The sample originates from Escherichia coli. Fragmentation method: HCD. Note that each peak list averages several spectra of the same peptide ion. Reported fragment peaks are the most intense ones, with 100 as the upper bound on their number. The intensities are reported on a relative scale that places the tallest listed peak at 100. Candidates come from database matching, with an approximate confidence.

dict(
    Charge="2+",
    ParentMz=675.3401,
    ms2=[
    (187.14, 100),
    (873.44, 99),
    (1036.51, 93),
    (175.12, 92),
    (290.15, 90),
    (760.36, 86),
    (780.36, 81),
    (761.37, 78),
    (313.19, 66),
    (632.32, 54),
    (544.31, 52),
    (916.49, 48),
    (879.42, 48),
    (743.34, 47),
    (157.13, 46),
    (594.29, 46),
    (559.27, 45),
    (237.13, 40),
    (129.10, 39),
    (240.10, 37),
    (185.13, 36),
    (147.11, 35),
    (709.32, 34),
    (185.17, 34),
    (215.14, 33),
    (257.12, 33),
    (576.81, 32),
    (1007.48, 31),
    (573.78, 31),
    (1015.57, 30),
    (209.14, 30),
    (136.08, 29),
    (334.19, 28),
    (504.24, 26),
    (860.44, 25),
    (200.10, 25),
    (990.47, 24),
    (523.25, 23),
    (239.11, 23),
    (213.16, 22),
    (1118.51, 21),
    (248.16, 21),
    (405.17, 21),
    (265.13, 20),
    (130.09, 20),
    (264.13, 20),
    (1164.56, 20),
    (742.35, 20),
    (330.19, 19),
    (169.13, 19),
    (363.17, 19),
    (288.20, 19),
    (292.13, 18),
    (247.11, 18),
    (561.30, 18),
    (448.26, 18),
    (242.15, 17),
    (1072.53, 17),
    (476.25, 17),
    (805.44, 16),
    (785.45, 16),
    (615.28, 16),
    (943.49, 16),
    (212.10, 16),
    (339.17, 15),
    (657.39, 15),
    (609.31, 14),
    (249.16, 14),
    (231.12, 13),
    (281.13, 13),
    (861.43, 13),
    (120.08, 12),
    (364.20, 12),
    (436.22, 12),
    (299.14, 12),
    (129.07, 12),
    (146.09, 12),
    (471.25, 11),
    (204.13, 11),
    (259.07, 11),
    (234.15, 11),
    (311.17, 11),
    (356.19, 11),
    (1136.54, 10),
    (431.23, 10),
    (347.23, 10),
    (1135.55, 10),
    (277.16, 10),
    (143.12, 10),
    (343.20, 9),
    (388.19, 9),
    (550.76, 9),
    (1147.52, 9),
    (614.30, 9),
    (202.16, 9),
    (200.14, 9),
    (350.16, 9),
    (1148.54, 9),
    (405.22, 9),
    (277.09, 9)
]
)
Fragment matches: 147.11 = y1, 248.16 = y2, 436.22 = y4, 523.25 = y5, 594.29 = y6, 709.32 = y7, 780.36 = y8, 879.42 = y9, 1007.48 = y10, 504.24 = y10^2, 1135.55 = y11, 215.14 = b2, 343.20 = b3, 471.25 = b4, 129.10 = y1-18, 130.09 = y1-17, 1118.51 = y11-17, 559.27 = y11-18^2, 187.14 = a2, 356.19 = internal QQV, 1136.54 = y11 isotope
Proposed sequence: TLQQVADASGMTK (secure, 99%)
Modified residues: none
Monoisotopic mass: 1348.6657 Da
Share of listed intensity explained: 25%
Bonds covered: 10 of 12
Protein's organism: Escherichia coli